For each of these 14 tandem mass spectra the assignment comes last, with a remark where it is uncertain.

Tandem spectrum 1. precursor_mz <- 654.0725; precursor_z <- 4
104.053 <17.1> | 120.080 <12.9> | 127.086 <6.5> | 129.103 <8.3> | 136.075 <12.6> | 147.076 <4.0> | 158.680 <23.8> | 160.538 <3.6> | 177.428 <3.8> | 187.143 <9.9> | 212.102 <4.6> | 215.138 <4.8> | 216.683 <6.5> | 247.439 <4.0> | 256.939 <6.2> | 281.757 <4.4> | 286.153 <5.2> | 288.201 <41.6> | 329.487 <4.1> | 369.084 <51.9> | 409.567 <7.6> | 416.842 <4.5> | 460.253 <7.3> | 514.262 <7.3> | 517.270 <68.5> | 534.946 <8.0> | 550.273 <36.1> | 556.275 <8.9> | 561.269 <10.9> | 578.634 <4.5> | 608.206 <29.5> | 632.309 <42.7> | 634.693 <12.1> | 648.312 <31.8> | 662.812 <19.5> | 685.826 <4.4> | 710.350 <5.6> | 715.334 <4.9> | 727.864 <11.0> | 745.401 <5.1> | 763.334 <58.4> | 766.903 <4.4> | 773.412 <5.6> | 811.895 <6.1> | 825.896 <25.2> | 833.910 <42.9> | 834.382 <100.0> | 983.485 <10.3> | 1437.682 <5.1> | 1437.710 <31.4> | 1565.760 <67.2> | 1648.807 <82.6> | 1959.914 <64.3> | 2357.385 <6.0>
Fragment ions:
ion	m/z
y2	288.201
y4	460.253
y5	517.270
y6	648.312
y7	763.334
y8	834.382
b2	215.138
b12^2+	662.812
b13	1437.710
b14	1565.760
b15^2+	833.910
b15^3+	556.275
b18^2+	983.485
b13-H2O^2+	710.350
b15-H2O	1648.807
a2	187.143
immonium M	104.053
Peptide call: TLAAHDRDNQTTLQTLADMGGDLR (90%)
Modified residues: none
Elemental formula: C106H177N35O40S
Precursor error: -0.1 ppm
Bonds covered: 11 of 23
Organism: Homo sapiens

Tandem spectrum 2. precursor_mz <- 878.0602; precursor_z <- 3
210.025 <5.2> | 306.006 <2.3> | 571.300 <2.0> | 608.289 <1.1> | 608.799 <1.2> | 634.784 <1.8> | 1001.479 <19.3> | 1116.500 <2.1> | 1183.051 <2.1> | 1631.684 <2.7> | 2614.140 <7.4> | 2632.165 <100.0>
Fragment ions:
ion	m/z
y8	1001.479
y9	1116.500
y10^2+	608.289
b4	571.300
b14	1631.684
precursor	2632.165
Peptide call: DRWISENQDSADVDPQEHSFTR (60%) or something unlisted (40%)

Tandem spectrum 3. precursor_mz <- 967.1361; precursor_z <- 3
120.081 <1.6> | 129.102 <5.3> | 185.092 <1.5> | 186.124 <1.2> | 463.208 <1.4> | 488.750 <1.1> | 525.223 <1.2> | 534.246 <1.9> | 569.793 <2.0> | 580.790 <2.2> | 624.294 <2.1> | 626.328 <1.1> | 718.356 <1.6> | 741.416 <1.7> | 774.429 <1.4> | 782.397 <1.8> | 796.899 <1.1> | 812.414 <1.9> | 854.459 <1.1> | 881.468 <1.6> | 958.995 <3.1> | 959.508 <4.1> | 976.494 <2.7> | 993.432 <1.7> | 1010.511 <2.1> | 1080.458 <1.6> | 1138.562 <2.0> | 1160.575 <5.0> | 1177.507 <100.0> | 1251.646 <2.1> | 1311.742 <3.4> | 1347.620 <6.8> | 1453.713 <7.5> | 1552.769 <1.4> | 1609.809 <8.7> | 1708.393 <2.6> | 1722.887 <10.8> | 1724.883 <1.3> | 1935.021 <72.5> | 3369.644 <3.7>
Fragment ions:
ion	m/z
y3	463.208
y4	534.246
y8	993.432
y9	1080.458
y10	1177.507
y12	1347.620
b7	782.397
b8	881.468
b9	1010.511
b10	1138.562
b10^2+	569.793
b11	1251.646
b11^2+	626.328
b13	1453.713
b14	1552.769
b15	1609.809
b16	1722.887
b13-H2O^2+	718.356
b15-NH3^2+	796.899
int. PS	185.092
Peptide call: KPEEGLQVEQLSDVGIPSGEC[Carbamidomethyl]LAQC[Carbamidomethyl]R (99%)
Modified residues: carbamidomethylation on C21 and carbamidomethylation on C25
Elemental formula: C120H199N35O44S2
Precursor error: +0.5 ppm
Bonds covered: 13 of 25
Organism: Homo sapiens

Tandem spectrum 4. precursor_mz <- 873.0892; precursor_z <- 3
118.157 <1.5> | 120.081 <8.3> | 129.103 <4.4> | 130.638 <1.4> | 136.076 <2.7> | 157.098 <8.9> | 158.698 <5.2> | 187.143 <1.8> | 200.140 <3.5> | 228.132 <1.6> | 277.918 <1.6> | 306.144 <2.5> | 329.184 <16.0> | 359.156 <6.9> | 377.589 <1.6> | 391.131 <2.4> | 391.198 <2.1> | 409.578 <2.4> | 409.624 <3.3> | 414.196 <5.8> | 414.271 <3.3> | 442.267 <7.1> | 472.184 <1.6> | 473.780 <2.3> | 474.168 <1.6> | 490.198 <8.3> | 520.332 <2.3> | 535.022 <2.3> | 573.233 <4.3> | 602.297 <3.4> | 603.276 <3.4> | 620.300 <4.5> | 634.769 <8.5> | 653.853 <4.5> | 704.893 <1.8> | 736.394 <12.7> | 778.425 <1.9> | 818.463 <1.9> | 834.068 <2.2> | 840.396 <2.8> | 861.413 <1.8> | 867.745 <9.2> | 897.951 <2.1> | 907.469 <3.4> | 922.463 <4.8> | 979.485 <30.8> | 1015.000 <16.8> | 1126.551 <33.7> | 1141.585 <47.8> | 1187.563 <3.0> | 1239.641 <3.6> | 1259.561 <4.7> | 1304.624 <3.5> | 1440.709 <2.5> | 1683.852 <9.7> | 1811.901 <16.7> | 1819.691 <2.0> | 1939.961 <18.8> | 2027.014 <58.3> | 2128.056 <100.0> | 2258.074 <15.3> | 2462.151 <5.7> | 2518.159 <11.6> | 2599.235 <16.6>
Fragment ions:
ion	m/z
y8	818.463
y9^2+	473.780
y12^2+	653.853
y15	1683.852
y16	1811.901
y17	1939.961
y18	2027.014
y19	2128.056
y21^2+	1187.563
y23	2518.159
b2	157.098
b4	359.156
b5	490.198
y2-H2O	200.140
y16-NH3^2+	897.951
b5-H2O	472.184
b6-H2O	573.233
a2	129.103
immonium F	120.081
Peptide call: VGSDMTSQQEFTSC[Carbamidomethyl]LKETLSGLAK (99%)
Modified residues: carbamidomethylation on C14
Elemental formula: C109H181N29O41S2
Precursor error: +1.8 ppm
Bonds covered: 12 of 23
Organism: Homo sapiens

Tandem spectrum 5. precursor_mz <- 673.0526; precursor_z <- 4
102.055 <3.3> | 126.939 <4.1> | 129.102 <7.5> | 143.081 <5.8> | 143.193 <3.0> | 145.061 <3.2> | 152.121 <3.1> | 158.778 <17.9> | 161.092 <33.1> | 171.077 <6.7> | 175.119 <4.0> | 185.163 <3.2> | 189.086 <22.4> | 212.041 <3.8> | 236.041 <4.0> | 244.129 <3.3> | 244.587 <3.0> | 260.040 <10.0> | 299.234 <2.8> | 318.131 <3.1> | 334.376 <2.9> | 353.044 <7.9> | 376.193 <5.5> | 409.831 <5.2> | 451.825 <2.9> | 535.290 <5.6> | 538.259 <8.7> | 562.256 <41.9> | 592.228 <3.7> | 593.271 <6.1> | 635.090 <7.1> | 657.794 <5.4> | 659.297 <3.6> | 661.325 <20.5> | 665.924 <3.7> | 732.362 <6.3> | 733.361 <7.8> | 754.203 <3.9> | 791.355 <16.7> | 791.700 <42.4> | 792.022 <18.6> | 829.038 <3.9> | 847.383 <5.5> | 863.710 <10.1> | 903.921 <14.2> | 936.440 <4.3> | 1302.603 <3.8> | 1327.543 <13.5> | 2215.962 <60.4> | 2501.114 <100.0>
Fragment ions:
ion	m/z
y5	538.259
y17^2+	936.440
y20	2215.962
y22^3+	791.355
y23	2501.114
b2	189.086
b3	318.131
b2-H2O	171.077
a2	161.092
immonium E	102.055
Peptide call: TSEGVTNEKGTDSQAMEEEKPEGHV (60%) or something unlisted (40%)

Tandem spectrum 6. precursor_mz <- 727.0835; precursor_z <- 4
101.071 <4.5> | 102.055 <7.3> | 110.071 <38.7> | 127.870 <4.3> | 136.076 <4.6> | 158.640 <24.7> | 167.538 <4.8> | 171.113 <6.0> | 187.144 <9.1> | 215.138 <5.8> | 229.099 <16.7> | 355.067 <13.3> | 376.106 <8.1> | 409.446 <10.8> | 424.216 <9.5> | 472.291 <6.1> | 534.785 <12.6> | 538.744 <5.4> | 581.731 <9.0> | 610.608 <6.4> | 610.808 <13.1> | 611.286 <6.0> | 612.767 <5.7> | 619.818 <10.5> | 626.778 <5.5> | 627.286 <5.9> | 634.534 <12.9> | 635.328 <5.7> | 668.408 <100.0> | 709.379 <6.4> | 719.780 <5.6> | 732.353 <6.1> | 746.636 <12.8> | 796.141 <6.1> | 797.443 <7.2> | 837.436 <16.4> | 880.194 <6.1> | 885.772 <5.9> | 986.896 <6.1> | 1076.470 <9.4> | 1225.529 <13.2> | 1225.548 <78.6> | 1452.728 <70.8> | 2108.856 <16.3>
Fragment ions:
ion	m/z
y4	472.291
y6	668.408
y7	797.443
y12^2+	610.808
y18^3+	610.608
b10	1076.470
b10^2+	538.744
b21	2108.856
b22^3+	746.636
b12-H2O^2+	626.778
b12-NH3^2+	627.286
immonium Q	101.071
immonium E	102.055
immonium H	110.071
Peptide call: [Acetyl]-AEGPEEARGHPPGQDDGGGDHEPVPSLR (60%) or something unlisted (40%)

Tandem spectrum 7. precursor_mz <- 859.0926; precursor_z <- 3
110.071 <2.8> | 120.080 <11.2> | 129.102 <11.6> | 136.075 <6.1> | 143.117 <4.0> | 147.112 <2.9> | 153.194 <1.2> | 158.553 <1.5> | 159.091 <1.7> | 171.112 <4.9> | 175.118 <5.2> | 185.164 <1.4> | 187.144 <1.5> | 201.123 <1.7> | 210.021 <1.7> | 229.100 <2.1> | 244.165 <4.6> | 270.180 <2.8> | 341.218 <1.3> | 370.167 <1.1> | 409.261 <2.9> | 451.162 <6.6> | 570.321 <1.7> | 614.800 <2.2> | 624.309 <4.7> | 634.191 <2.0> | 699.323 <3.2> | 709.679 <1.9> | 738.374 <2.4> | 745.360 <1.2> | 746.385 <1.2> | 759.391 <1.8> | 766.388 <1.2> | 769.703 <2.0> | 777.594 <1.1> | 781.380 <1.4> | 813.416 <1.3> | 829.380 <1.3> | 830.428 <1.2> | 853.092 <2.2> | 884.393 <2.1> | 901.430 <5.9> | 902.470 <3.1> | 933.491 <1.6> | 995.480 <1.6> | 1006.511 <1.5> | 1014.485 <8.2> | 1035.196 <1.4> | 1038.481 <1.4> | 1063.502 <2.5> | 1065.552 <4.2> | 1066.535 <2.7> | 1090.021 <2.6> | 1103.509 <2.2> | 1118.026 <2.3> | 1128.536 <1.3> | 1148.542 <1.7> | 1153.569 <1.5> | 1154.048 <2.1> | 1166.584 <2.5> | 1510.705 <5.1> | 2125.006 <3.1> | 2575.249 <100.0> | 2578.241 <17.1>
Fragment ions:
ion	m/z
y1	175.118
y9	1065.552
y19^2+	1118.026
b2	171.112
b3	270.180
b4	341.218
b13^2+	699.323
b14	1510.705
a2	143.117
precursor-H2O^3+	853.092
precursor	2575.249
immonium H	110.071
immonium Y	136.075
Peptide call: VAVAGC[Carbamidomethyl]C[Carbamidomethyl]HGELDKIYETLALAER (90%)
Modified residues: carbamidomethylation on C6 and carbamidomethylation on C7
Elemental formula: C110H179N31O36S2
Precursor error: -0.4 ppm
Bonds covered: 6 of 22
Organism: Homo sapiens

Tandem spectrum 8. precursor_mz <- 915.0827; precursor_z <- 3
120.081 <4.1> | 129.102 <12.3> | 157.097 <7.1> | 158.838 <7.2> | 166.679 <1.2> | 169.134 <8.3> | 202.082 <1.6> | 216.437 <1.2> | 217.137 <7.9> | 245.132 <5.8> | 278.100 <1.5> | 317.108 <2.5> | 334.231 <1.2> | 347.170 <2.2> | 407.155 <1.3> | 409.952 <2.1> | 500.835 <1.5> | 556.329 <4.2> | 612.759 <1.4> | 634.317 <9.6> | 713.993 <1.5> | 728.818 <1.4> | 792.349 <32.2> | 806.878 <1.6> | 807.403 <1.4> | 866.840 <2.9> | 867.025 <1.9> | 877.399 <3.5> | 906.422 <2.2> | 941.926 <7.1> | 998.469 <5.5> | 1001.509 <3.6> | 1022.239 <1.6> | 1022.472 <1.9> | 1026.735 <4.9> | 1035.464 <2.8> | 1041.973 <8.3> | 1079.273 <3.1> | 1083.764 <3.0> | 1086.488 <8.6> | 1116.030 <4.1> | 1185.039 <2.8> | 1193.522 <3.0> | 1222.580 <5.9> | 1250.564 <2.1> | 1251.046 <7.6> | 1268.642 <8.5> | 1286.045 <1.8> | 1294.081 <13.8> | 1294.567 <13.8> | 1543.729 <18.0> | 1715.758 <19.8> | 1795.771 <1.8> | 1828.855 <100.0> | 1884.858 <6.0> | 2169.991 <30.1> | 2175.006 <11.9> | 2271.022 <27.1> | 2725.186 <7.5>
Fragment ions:
ion	m/z
y6	792.349
y14^2+	877.399
y15^2+	941.926
y16^2+	998.469
y17^2+	1041.973
y18	2169.991
y19	2271.022
y20^2+	1193.522
y21^2+	1250.564
y22^2+	1294.081
b2	157.097
y20-NH3^2+	1185.039
a2	129.102
int. SND	317.108
immonium F	120.081
Peptide call: GVSNDTSSLETERGFEELPLC[Carbamidomethyl]SC[Carbamidomethyl]R (90%)
Modified residues: carbamidomethylation on C21 and carbamidomethylation on C23
Elemental formula: C111H179N33O44S2
Precursor error: +1.4 ppm
Bonds covered: 10 of 23
Organism: Homo sapiens

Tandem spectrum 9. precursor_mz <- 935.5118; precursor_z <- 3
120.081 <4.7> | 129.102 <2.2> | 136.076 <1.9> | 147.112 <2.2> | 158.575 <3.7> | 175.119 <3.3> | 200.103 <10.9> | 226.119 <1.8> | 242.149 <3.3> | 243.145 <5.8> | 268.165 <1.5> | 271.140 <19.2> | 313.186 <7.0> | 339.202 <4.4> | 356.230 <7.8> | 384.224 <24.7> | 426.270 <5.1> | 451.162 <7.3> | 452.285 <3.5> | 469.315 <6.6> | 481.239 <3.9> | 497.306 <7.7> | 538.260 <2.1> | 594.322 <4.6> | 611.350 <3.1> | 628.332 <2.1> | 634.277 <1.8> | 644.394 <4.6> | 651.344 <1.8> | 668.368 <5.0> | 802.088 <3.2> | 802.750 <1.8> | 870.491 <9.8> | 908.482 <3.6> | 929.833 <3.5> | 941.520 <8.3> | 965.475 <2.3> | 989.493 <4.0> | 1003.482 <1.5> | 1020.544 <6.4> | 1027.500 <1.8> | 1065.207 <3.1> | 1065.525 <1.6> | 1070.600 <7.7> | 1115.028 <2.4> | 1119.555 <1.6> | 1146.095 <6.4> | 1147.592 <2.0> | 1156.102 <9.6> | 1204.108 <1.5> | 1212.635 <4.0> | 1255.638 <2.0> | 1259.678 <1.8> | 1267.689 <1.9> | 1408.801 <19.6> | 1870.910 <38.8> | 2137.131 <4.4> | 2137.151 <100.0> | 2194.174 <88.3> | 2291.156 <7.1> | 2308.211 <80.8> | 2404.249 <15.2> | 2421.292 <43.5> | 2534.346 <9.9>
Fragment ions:
ion	m/z
y1	147.112
y6	644.394
y8	870.491
y9	941.520
y13	1408.801
y19^2+	1020.544
y20	2137.151
y21	2194.174
y22	2308.211
y23	2421.292
y24^2+	1267.689
b3	200.103
b4	271.140
b5	384.224
b6	497.306
b7	611.350
b8	668.368
y1-H2O	129.102
y22-NH3	2291.156
y22-NH3^2+	1146.095
y23-NH3	2404.249
b7-NH3	594.322
b8-NH3	651.344
a4	243.145
a5	356.230
a6	469.315
precursor-NH3^3+	929.833
int. PQ	226.119
int. GAL	242.149
int. AGAL	313.186
immonium F	120.081
Peptide call: AAGALLNGPPQFSTAPEIKAPEPLSSLK (90%)
Modified residues: none
Elemental formula: C127H206N32O39
Precursor error: +0.6 ppm
Bonds covered: 12 of 27
Organism: Homo sapiens

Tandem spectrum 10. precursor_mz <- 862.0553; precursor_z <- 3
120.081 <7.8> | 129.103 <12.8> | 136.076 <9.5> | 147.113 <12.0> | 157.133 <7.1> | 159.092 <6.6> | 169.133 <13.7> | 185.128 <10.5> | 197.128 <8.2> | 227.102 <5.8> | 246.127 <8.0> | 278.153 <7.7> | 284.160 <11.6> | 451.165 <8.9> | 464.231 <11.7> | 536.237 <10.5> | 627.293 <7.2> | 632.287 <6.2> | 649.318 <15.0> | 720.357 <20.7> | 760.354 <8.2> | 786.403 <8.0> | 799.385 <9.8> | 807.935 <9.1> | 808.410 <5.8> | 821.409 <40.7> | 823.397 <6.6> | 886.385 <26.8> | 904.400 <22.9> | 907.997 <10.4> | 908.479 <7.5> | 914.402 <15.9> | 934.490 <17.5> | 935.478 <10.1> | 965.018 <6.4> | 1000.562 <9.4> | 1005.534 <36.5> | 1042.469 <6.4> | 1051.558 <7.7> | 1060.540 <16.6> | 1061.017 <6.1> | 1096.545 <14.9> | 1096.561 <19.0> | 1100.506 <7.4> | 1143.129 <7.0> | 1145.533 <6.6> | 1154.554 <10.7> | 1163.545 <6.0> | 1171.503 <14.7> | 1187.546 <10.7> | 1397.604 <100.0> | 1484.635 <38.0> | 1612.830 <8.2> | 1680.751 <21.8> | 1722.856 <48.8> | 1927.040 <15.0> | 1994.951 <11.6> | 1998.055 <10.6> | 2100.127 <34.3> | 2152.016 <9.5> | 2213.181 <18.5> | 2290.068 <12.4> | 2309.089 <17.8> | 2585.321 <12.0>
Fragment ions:
ion	m/z
y1	147.113
y2	278.153
y3	464.231
y4	627.293
y6	799.385
y7	914.402
y8	1042.469
y9	1171.503
y11	1397.604
y12	1484.635
y14	1680.751
b6	632.287
b7	760.354
b9	904.400
b11	1100.506
b12	1187.546
y1-H2O	129.103
b9-H2O	886.385
a2	246.127
int. SPV	284.160
immonium Y	136.076
immonium W	159.092
Peptide call: C[Carbamidomethyl]LGGMLQGSPVSPEEQDTAYWMK (99%)
Modified residues: carbamidomethylation on C1
Elemental formula: C111H170N28O37S3
Precursor error: -0.1 ppm
Bonds covered: 13 of 22
Organism: Homo sapiens

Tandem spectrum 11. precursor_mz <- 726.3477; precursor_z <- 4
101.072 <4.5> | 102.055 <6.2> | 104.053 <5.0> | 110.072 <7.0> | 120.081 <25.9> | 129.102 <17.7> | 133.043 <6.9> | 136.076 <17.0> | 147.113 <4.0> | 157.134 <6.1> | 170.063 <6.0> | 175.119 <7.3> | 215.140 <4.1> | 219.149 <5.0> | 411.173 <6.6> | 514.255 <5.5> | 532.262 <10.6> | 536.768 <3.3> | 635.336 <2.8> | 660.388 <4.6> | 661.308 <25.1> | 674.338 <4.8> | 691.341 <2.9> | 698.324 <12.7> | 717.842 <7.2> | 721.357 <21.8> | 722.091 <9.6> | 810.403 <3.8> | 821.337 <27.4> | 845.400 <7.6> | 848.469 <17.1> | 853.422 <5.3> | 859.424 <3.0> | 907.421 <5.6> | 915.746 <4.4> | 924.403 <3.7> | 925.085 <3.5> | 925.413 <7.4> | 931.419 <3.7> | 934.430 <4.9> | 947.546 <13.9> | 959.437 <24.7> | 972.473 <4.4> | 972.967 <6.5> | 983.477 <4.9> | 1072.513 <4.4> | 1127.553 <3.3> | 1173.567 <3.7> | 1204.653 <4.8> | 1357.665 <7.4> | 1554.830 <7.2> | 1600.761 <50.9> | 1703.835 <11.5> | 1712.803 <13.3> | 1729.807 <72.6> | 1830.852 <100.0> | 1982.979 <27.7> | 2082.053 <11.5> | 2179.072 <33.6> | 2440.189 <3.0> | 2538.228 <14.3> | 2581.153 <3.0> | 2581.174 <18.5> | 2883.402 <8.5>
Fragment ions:
ion	m/z
y1	175.119
y4	532.262
y5	661.308
y6	821.337
y6^2+	411.173
y11	1357.665
y13	1600.761
y14	1729.807
y15	1830.852
y16^2+	972.473
b6	698.324
b7	845.400
b8	959.437
b9	1072.513
b9^2+	536.768
b10	1173.567
b17	1982.979
b18	2082.053
y4-H2O	514.255
y15-NH3^2+	907.421
b17-NH3^2+	983.477
precursor-NH3^4+	722.091
int. LT	215.140
immonium E	102.055
immonium H	110.072
immonium F	120.081
immonium C(cam)	133.043
y16^2+ iso1	972.967
Peptide call: GNFHEIFNLTENERPLAVC[Carbamidomethyl]ENGWR (99%)
Modified residues: carbamidomethylation on C19
Elemental formula: C127H188N38O39S
Precursor error: +0.0 ppm
Bonds covered: 12 of 23
Organism: Homo sapiens

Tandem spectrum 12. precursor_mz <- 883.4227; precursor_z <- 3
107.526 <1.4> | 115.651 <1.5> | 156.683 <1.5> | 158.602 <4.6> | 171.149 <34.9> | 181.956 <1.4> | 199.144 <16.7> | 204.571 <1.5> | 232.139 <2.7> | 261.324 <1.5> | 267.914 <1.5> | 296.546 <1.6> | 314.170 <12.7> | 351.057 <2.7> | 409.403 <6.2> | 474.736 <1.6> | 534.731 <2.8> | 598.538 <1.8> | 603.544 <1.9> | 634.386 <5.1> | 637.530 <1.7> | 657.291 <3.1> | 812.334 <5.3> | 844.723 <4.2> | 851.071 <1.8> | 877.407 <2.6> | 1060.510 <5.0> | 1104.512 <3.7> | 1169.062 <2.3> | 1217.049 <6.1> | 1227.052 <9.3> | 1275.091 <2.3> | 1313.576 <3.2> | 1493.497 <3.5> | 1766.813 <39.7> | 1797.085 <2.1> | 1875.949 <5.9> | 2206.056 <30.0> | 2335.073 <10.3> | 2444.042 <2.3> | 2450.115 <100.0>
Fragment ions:
ion	m/z
y19	2206.056
y20	2335.073
y21	2450.115
y22^2+	1275.091
b2	199.144
b3	314.170
y21-NH3^2+	1217.049
a2	171.149
precursor-H2O^3+	877.407
Peptide call: VVDESDETENQEEKAKENLNLSK (60%) or something unlisted (40%)

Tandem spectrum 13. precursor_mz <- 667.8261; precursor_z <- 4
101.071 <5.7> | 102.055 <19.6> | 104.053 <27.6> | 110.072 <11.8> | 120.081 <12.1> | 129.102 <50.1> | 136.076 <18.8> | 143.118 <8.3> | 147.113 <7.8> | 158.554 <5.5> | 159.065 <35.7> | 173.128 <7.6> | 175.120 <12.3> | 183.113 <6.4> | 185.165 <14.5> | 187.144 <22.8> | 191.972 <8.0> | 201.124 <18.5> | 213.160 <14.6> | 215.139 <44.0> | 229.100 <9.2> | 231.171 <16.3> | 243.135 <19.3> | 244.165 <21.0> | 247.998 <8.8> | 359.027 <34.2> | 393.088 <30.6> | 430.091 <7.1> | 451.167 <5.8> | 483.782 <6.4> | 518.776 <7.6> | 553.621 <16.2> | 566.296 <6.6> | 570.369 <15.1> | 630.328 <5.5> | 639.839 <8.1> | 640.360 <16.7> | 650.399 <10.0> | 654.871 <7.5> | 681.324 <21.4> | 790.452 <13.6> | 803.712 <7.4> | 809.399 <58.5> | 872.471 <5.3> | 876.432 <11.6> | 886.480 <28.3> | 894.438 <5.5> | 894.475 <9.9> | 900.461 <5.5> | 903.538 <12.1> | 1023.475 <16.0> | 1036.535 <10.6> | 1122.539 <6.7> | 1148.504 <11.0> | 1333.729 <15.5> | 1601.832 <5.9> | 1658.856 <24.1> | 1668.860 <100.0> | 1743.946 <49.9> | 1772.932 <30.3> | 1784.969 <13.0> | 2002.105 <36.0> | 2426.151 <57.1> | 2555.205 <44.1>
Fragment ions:
ion	m/z
y1	175.120
y4	566.296
y5	681.324
y8	1036.535
y8^2+	518.776
y10^2+	639.839
y19	2426.151
y19^3+	809.399
y20	2555.205
b2	243.135
a2	215.139
immonium Q	101.071
immonium E	102.055
immonium Y	136.076
Peptide call: LEDENNRYQVELENLKDEYVR (90%)
Modified residues: none
Elemental formula: C114H178N32O42
Precursor error: -0.9 ppm
Bonds covered: 7 of 20
Organism: Homo sapiens

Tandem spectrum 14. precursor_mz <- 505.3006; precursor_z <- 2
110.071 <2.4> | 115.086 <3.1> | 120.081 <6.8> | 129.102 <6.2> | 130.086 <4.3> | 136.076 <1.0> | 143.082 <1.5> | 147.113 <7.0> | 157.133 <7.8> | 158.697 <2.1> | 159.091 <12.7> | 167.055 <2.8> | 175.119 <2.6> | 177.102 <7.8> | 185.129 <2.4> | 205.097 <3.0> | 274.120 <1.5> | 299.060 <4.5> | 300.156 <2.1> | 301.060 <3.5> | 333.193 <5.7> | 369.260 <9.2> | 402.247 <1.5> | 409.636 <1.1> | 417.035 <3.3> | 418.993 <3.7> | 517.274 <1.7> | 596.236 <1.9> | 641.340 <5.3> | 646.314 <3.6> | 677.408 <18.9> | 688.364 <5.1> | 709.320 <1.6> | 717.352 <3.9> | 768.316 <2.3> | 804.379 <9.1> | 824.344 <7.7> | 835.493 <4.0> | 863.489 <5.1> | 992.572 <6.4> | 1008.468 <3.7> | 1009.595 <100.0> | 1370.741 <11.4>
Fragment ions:
ion	m/z
y1	147.113
y2	333.193
y5	641.340
b3	369.260
b6	677.408
b7	863.489
y1-H2O	129.102
y1-NH3	130.086
a7	835.493
precursor	1009.595
immonium W	159.091
Peptide call: RVLPPNWK (90%)
Modified residues: none
Elemental formula: C48H76N14O10
Precursor error: -0.2 ppm
Bonds covered: 3 of 7
Organism: Homo sapiens

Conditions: This sample is of Homo sapiens origin. Digestion enzyme: trypsin. Acquisition was done on Q Exactive Plus. Fragment peaks have been charge-reduced to 1+ wherever their charge could be determined.